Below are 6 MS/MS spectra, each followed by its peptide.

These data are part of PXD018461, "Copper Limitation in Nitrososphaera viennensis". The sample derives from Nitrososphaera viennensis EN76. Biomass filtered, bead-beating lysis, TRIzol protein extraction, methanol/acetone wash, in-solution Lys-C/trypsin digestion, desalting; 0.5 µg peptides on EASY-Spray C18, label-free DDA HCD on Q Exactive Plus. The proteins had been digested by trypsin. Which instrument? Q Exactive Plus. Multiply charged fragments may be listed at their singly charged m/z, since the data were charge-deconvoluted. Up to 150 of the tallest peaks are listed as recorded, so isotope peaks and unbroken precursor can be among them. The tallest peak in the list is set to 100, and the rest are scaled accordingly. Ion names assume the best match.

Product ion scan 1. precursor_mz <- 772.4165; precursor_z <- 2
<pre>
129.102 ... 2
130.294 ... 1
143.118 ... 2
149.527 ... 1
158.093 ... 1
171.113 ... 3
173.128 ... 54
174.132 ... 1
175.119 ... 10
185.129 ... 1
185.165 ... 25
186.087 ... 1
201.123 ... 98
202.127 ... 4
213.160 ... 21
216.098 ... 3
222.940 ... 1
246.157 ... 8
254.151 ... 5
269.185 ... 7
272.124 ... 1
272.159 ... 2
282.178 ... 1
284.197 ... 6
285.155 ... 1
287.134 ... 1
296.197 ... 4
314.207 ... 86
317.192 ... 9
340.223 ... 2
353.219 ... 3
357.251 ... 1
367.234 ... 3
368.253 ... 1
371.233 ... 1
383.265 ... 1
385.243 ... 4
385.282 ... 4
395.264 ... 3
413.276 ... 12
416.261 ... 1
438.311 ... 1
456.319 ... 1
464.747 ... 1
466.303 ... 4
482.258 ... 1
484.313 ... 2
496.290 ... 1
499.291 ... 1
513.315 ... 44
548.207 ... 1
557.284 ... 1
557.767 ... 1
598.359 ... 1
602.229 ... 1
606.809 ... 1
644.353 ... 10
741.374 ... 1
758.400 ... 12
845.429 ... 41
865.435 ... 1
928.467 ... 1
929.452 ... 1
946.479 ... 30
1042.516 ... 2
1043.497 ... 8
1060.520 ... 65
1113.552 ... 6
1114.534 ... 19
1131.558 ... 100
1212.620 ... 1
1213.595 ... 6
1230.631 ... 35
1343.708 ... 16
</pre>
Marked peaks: y1 +R = 175.119, y2 +A = 246.157, y3 +A = 317.192, y4 +V = 416.261, y5 +P = 513.315, y6 +M = 644.353, y7 +N = 758.400, y8 +S = 845.429, y9 +T = 946.479, y10 +N = 1060.520, y11 +A = 1131.558, y12 +V = 1230.631, y13 +L = 1343.708, b2 +TV = 201.123, b3 +L = 314.207, b4 +V = 413.276, b5 +A = 484.313, b6 +N = 598.359, y1-NH3 = 158.093, y5-NH3 = 496.290, y7-NH3 = 741.374, y9-H2O = 928.467, y9-NH3 = 929.452, y10-H2O = 1042.516, y10-NH3 = 1043.497, y11-H2O = 1113.552, y11-NH3 = 1114.534, y11-NH3++ = 557.767, y12-H2O = 1212.620, y12-NH3 = 1213.595, y12-H2O++ = 606.809, b3-H2O = 296.197, b4-H2O = 395.264, b5-H2O = 466.303, a2 = 173.128, a4 = 385.282, a5 = 456.319, int VA-CO = 143.118, int VA = 171.113, int VL-CO = 185.165, int AN = 186.087, int VL = 213.160, int NT = 216.098, int LVA = 284.197, int VAN = 285.155, int ANT = 287.134, int VLVA = 383.265, a2 13C = 174.132, b2 13C = 202.127
Proposed sequence: TVLVANTSNMPVAAR (0.99)

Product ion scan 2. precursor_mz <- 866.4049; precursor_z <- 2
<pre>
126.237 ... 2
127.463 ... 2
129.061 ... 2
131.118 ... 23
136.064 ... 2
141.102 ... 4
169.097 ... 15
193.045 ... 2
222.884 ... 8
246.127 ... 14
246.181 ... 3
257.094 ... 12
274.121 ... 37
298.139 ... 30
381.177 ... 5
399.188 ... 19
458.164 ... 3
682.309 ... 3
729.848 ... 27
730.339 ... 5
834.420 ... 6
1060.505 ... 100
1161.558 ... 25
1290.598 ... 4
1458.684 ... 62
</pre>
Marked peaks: y2 +VK = 246.181, y8 = 834.420, y10 +PE = 1060.505, y11 +T = 1161.558, y12 +E = 1290.598, y14 +PA = 1458.684, y14++ = 729.848, b2 +IC[+57.0215] = 274.121, a2 = 246.127, int PA-CO = 141.102, int PA = 169.097, int PAE = 298.139, int PAET = 399.188
Proposed sequence: IC[+57.0215]PAETPEGSNC[+57.0215]GLVK (0.90)

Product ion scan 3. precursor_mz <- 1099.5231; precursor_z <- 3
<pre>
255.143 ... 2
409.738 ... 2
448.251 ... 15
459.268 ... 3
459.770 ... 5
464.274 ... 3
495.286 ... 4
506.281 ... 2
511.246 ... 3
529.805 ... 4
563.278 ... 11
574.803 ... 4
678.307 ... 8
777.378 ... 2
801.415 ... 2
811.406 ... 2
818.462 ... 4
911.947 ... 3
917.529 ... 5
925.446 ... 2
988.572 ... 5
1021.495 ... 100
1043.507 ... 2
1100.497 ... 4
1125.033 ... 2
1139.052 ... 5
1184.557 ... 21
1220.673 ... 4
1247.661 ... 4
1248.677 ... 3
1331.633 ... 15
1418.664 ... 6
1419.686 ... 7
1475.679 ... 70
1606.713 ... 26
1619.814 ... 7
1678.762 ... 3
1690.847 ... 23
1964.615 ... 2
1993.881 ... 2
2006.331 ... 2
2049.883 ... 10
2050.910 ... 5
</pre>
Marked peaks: y4 = 448.251, y5 +D = 563.278, y6 +D = 678.307, y7 +V = 777.378, y9 +PF = 1021.495, y9++ = 511.246, y10 +Y = 1184.557, y11 +F = 1331.633, y12 +S = 1418.664, y13 +G = 1475.679, y14 +M = 1606.713, y20 = 2049.883, b4 = 464.274, b8 = 818.462, b8++ = 409.738, b9 +V = 917.529, b9++ = 459.268, b10 +A = 988.572, b11++ +C[+57.0215] = 574.803, b12 +V = 1247.661, b17 = 1619.814, b18 +A = 1690.847, b17-H2O++ = 801.415
Proposed sequence: HGRLPSAVVAC[+57.0215]VGGGSNAMGSFYPFVDDSSVR (0.99)

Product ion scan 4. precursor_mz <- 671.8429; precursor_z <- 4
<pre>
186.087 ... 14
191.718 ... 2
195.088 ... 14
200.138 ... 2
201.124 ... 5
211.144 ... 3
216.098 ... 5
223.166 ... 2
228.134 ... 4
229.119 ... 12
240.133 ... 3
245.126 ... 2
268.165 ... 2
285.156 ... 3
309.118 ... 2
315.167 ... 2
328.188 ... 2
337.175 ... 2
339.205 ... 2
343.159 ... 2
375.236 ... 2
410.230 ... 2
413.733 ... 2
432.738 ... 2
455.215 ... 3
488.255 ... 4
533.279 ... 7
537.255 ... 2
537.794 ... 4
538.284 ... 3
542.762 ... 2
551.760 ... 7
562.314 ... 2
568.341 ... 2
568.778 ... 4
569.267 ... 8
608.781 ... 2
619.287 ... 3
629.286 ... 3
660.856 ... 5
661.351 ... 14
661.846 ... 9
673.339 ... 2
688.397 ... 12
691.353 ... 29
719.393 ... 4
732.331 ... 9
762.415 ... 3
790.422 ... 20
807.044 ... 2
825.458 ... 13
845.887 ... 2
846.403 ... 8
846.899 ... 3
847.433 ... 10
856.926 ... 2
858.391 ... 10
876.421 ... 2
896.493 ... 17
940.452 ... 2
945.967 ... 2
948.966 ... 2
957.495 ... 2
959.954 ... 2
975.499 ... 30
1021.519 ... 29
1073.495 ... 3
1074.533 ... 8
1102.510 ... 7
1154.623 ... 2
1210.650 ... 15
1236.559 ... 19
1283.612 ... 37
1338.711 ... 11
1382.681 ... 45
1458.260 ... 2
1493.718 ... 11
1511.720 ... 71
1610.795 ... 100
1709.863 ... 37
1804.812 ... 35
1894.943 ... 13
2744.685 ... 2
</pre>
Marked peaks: y9 = 1021.519, y10++ +D = 568.778, y11 +F = 1283.612, y12 +V = 1382.681, y13 +E = 1511.720, y14 +V = 1610.795, y15 +V = 1709.863, y17 +GQ = 1894.943, b2 +GH = 195.088, b6 = 533.279, b8 +TG = 691.353, b9 +V = 790.422, b11 +GQ = 975.499, b11++ = 488.255, b12++ +V = 537.794, y13-H2O = 1493.718, b8-H2O++ = 337.175, b11-H2O = 957.495, int GQ = 186.087, int QV-CO = 200.138, int VE-CO = 201.124, int PI = 211.144, int QV = 228.134, int VE = 229.119, int PIG = 268.165, int VGQ = 285.156, int TGVG = 315.167, int VVE = 328.188, int PIGA = 339.205
Proposed sequence: GHPIGATGVGQVVEVFDQFTGRAGER (0.90)

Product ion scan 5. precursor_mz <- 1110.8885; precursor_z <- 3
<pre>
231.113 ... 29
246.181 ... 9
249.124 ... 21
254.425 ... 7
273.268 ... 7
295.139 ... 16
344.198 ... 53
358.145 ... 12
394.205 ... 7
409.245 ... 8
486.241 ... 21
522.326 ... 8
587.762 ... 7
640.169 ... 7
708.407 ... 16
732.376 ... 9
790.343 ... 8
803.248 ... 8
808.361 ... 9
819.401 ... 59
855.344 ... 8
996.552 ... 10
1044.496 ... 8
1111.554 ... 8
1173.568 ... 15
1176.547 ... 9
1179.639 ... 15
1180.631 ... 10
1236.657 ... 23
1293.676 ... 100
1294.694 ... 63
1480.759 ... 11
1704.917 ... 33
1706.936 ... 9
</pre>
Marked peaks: y2 +VK = 246.181, y3 +Y = 409.245, y4 +L = 522.326, y5 +W = 708.407, y10 = 1179.639, y11 +G = 1236.657, y12 +G = 1293.676, y16 = 1704.917, b2 +FT = 249.124, b7 = 808.361, b2-H2O = 231.113, b3-H2O = 344.198, b7-H2O = 790.343, int EMP = 358.145, int PEMK = 486.241, int PEMKVF = 732.376
Proposed sequence: FTLADEMPEMKVFSPQSVGGPSSSLWLYVK (0.90)

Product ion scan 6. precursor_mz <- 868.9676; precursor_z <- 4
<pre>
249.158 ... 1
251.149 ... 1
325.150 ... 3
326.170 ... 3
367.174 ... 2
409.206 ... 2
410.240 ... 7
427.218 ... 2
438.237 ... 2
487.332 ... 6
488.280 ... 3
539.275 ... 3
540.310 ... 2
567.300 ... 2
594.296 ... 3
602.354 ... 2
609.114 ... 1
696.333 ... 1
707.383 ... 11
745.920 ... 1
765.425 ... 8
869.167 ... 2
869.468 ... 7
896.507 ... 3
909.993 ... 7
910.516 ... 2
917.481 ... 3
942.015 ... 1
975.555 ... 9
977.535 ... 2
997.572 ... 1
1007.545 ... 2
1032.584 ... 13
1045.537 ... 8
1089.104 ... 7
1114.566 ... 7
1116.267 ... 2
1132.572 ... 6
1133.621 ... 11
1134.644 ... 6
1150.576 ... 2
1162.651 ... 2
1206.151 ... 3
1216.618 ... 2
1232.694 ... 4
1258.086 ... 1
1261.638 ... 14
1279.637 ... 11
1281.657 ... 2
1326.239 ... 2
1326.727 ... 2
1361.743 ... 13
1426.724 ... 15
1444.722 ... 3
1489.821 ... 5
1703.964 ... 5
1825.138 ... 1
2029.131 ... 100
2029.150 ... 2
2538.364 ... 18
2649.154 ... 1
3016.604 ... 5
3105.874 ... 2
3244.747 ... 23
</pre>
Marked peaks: y4 = 487.332, y5 +D = 602.354, y6 +Y = 765.425, y8 +PL = 975.555, y8++ = 488.280, y9 +G = 1032.584, y10 +T = 1133.621, y11 +V = 1232.694, y12 +E = 1361.743, y13 +K = 1489.821, y15 +TI = 1703.964, y16++ +D = 909.993, y18 +PI = 2029.131, y23 = 2538.364, y24++ +I = 1326.239, y30 = 3244.747, b12 = 1150.576, b14 +FF = 1444.722, b4-H2O = 325.150, b5-H2O = 438.237, b6-H2O = 539.275, b9-H2O = 917.481, b11-H2O = 1045.537, b12-H2O = 1132.572, b13-H2O = 1279.637, b14-H2O = 1426.724, int HI = 251.149, int PID = 326.170, int TQH = 367.174, int PIDT = 427.218
Proposed sequence: EVGGITQHIGASFFPIDTIKEVTGPLYDRLAK (0.99)